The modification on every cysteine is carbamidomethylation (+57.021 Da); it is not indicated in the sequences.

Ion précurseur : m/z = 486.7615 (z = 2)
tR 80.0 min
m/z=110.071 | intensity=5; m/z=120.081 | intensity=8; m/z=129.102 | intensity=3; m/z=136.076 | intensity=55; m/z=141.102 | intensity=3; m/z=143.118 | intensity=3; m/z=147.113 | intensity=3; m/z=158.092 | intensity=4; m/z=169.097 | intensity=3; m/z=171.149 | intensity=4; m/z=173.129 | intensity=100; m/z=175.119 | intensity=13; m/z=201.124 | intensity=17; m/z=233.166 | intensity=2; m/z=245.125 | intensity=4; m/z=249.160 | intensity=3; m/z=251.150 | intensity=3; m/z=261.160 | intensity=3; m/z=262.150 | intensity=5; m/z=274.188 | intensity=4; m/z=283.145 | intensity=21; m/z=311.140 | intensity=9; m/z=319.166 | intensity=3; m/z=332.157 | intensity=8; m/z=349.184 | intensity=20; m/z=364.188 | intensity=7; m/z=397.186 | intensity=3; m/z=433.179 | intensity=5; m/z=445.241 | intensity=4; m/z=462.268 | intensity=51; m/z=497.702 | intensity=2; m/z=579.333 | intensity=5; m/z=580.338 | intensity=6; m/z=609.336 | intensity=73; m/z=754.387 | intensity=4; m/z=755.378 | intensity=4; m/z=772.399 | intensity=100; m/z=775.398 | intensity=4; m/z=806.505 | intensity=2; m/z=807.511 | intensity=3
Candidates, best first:
1. SLYFLSSR	near certain
Mods: none
Formula: C45H69N11O13
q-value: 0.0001
Observed mass: 971.508 Da
Stretches of unproven order: S1-L2
Labelled peaks: 120.081 imm. F, 136.076 imm. Y, 158.092 y1-NH3, 173.129 a2, 175.119 y1, 201.124 b2, 233.166 FL-CO internal, 245.125 y2-NH3, 261.160 FL internal, 262.150 y2, 283.145 YF-CO internal, 311.140 YF internal, 332.157 y3-NH3, 349.184 y3, 364.188 b3, 445.241 y4-NH3, 462.268 y4, 609.336 y5, 754.387 y6-H2O, 755.378 y6-NH3, 772.399 y6

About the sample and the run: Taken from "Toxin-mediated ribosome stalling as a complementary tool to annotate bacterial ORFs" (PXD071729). The sample analysed here came from Mycobacterium tuberculosis H37Rv. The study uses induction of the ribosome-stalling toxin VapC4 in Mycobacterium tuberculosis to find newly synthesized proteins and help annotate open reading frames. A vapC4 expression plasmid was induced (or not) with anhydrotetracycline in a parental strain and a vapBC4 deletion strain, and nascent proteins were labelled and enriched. The peptides come from proteins digested with trypsin. Spectra were acquired on Orbitrap Eclipse.